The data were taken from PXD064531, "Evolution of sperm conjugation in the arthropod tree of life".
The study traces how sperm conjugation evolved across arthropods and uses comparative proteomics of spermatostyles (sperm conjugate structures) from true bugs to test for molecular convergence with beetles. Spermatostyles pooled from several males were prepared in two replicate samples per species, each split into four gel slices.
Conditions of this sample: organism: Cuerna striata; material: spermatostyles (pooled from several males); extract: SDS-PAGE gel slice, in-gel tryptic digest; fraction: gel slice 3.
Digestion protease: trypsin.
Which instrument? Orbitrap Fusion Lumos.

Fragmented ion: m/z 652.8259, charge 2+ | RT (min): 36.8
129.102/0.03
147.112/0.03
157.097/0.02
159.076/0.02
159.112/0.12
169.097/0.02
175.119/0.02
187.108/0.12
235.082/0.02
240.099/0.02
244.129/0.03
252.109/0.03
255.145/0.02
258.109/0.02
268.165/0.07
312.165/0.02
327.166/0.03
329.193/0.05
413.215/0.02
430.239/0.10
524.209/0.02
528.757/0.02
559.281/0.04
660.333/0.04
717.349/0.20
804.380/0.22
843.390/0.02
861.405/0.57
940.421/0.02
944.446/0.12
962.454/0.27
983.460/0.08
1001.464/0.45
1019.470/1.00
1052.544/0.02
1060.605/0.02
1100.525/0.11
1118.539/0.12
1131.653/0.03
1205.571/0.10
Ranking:
1. VSVGTGSGTETGPR (confidence 99%)
Modifications: none
Mass error: +0.3 ppm
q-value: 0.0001
From protein: Ig-like domain-containing protein (g.11487, A0A1B6GGZ2)
Measured neutral mass: 1303.637 Da
Peak labels: [(175.119, "y1 +R"), (329.193, "y3 +GP"), (430.239, "y4 +T"), (559.281, "y5 +E"), (660.333, "y6 +T"), (717.349, "y7 +G"), (804.380, "y8 +S"), (861.405, "y9 +G"), (962.454, "y10 +T"), (1019.470, "y11 +G"), (1118.539, "y12 +V"), (1205.571, "y13 +S"), (187.108, "b2 +VS"), (255.145, "y2-NH3"), (312.165, "y3-NH3"), (413.215, "y4-NH3"), (843.390, "y9-H2O"), (944.446, "y10-H2O"), (1001.464, "y11-H2O"), (1100.525, "y12-H2O"), (169.097, "b2-H2O"), (268.165, "b3-H2O"), (159.112, "a2"), (129.102, "internal-VG-CO"), (157.097, "internal-VG"), (159.076, "internal-GT"), (244.129, "internal-SVG")]